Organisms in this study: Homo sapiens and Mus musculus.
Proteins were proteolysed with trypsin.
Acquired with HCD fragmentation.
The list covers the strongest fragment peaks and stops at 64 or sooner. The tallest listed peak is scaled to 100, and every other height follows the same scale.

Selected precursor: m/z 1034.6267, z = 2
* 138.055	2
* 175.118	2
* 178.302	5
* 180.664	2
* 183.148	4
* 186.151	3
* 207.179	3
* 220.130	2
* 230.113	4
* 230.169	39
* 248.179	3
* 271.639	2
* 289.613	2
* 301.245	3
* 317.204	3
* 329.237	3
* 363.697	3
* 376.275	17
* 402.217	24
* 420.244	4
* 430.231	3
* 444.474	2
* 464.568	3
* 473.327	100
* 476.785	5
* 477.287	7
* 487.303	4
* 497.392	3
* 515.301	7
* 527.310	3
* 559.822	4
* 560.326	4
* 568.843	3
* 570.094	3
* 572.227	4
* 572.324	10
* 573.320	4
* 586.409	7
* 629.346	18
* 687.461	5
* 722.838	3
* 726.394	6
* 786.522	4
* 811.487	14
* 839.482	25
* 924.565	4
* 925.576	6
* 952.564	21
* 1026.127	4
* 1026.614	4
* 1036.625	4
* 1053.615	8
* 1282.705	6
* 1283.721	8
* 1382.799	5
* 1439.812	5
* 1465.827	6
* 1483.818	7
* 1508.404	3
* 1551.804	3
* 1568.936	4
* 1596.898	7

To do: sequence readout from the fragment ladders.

From precursor m/z 1034.6267 and charge 2+, the neutral mass comes to 2067.239 Da.

y series, read from the C-terminus, beginning at water plus a proton (19.018):
y1 376.275: +357.257 = K(+229.16)
y2 473.327: +97.052 = P
y3 586.409: +113.082 = L/I
y4 687.461: +101.052 = T
y5 786.522: +99.061 = V
From the final y ion to the whole peptide (MH+): 1281.72 = a gap (residues unknown)

b ions in order from the N-terminus, measured from a proton (1.007):
b2 402.217: +401.210 = perhaps D + G, after taking off the terminal +229.16 (order unknown)
b3 515.301: +113.084 = L/I
b4 572.324: +57.023 = G
b5 629.346: +57.022 = G
b6 726.394: +97.048 = P
b7 839.482: +113.088 = L/I
b8 952.564: +113.082 = L/I
b9 1053.615: +101.051 = T
b11 1282.705: +229.090 = perhaps Q + T (order unknown)

Combined: [401.210]LGGPLLT[229.090]VTLPK(+229.16). These steps give only the mass of each gap. I and L are not distinguished.

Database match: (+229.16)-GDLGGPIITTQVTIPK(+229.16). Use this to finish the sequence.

(+229.16)-GD accounts for the 401.210 gap (calc. 401.211).
TQ accounts for the 229.090 gap (calc. 229.106).
The whole peptide comes to 2067.235 Da, against 2067.239 measured.

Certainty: near certain
Ions assigned: int(TQ) (230.113) | intact tag (230.169) | y1 (376.275) | b2 (402.217) | int(TTQV) (430.231) | y2 (473.327) | a3 (487.303) | b3 (515.301) | b4 (572.324) | y3 (586.409) | b5 (629.346) | y4 (687.461) | b6 (726.394) | y5 (786.522) | a7 (811.487) | b7 (839.482) | a8 (924.565) | b8 (952.564) | parent-NH3(2+) (1026.127) | b9 (1053.615) | b11 (1282.705) | b13-NH3 (1465.827)